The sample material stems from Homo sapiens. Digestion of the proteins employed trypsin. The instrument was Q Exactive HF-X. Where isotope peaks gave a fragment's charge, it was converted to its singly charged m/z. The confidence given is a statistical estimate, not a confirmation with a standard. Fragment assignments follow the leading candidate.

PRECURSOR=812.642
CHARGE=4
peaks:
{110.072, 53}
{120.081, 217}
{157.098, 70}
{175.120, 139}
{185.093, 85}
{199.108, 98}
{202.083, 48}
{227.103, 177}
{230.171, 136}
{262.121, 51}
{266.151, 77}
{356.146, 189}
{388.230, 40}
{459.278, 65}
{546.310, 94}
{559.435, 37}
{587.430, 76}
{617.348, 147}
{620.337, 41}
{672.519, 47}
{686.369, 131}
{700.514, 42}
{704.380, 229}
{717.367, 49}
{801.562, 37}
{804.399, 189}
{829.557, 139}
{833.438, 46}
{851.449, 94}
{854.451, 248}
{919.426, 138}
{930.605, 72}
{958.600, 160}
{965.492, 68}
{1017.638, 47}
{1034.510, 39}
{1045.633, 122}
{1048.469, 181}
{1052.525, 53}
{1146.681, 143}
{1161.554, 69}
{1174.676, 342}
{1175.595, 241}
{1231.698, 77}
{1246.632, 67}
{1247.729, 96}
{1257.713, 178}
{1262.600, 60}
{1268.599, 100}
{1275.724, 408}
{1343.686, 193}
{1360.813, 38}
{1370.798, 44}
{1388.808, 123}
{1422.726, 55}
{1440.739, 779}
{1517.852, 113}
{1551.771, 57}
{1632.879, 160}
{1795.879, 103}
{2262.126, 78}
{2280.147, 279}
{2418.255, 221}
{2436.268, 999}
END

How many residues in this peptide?
It contains 30 residues.

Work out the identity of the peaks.
- 110.07: imm(H)
- 120.08: imm(F)
- 175.12: y1
- 230.17: cleaved tag
- 266.15: int. PPA
- 356.15: int. PEE
- 459.28: b3
- 546.31: b4
- 617.35: b5
- 620.34: y6
- 686.37: b6-H2O
- 704.38: b6
- 833.44: b7-H2O
- 851.45: b7
- 854.45: y8
- 965.49: b8
- 1034.51: b9-H2O
- 1052.53: b9
- 1175.60: y11
- 1246.63: y12
- 1268.60: b11
- 1343.69: y13
- 1422.73: y14-H2O
- 1440.74: y14
- 1551.77: y15-H2O
- 1795.88: y17

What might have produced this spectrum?
(+229.16)-TGASASFNSTDPSPEEPPAPSHPHTSSLGR (99%)

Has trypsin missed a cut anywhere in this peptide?
None present.

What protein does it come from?
Protein Shroom3 (SHROOM3, Q8TF72), residues 729 to 758.

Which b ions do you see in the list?
b3, b4, b5, b6, b7, b8, b9 and b11.

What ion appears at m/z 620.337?
Ion: y6. m/z: 620.337. Corresponds to the last 6 residues (TSSLGR), charge 1+.